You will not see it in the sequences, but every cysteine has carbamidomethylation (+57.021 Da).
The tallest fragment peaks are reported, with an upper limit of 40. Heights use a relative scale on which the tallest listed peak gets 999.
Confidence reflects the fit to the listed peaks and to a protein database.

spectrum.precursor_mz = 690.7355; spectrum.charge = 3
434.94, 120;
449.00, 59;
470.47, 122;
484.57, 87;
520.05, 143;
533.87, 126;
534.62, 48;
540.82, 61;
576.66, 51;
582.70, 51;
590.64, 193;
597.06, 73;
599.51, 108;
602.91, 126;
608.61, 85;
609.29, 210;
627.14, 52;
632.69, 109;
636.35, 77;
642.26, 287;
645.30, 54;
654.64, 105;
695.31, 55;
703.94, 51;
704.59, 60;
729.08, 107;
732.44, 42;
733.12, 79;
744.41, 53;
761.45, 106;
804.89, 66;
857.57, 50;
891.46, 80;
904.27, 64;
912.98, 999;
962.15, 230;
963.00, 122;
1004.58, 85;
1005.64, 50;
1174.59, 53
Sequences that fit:
1. RLAKLSGGIAVIKVGGSSEVE | 0.99
Calculated monoisotopic mass: 2069.1845 Da
Precursor mass error: +0.1 ppm
Intensity explained: 48%
Cleavages seen: 10 of 20
Protein's organism: Schizosaccharomyces pombe
Precursor neutral mass: 2069.185 Da
Peak assignments:
y(9) 891.46
y(10) 1004.58
y(12) 1174.59
b(9)^2 449.00
b(10)^2 484.57
b(11)^2 533.87
b(12)^2 590.64
b(13)^2 654.64
b(14)^2 703.94
b(15)^2 732.44
b(16)^2 761.45
b(19)^2 912.98
b(20)^2 962.15
y(10)+i 1005.64

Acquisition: The sample comes from Schizosaccharomyces pombe OY26. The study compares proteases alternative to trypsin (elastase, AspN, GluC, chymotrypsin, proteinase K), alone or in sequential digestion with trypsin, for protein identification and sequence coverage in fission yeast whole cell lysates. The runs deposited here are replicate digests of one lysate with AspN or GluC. Recorded for this sample: strain: oy26; material: whole cell lysate; extract: in-gel digest with GluC. Peptides were generated by digestion with Glu-C. Fragmentation by CID; spectra measured on LTQ Orbitrap Elite. MS2 resolution: low (0.5 m/z tolerance).